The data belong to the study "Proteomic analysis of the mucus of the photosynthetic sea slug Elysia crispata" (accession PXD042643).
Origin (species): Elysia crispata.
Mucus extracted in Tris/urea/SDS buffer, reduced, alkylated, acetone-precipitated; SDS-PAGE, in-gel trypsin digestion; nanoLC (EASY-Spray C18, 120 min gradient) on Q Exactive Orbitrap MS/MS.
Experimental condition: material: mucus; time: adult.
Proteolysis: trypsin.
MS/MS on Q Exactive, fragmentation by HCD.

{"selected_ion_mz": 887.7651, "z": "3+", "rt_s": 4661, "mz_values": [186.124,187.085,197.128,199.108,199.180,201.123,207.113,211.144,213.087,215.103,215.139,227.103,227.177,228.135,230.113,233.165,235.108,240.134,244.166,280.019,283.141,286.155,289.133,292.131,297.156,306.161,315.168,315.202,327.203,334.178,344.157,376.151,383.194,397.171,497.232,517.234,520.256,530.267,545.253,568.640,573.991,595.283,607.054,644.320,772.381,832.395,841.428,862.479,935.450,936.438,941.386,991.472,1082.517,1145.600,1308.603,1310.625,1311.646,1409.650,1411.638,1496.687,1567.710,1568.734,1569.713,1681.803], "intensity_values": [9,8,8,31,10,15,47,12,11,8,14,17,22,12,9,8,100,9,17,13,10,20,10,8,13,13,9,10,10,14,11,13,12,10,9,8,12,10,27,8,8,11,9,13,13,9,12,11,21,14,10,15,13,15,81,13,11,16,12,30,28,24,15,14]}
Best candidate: YAVWFGGSLLASTPEFYQVC[Carbamidomethyl]HTK
Reliability: high
Modified residues: carbamidomethylation on C20 | Chemical formula: C125H177N29O34S | Calculated mass: 2660.2733 Da | Matched intensity: 55% | Backbone bonds with an ion: 12 of 22 | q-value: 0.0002 | Protein match: Actin-related protein 3 (RRG08_008804, A0AAE0Z9E2) | Position in protein: 375-397 | Protein's organism: Elysia crispata | Observed mass: 2660.273 Da | Order taken from the database: Y1-A2, F5-L10, P14-E15, C20-K23
Peaks accounted for: y4+ 545.253, y5+ 644.320, y6+ 772.381, y7+ 935.450, y8+ 1082.517, y10+ 1308.603, y11+ 1409.650, y12+ 1496.687, y13+ 1567.710, b2+ 235.108, b3+ 334.178, b4+ 520.256, y14-NH3++ 832.395, a2+ 207.113, TP internal 199.108, LL-CO internal 199.180, SL internal 201.123, PE internal 227.103, LL internal 227.177, QV internal 228.135, VW internal 286.155, YQ internal 292.131, GGSL internal 315.168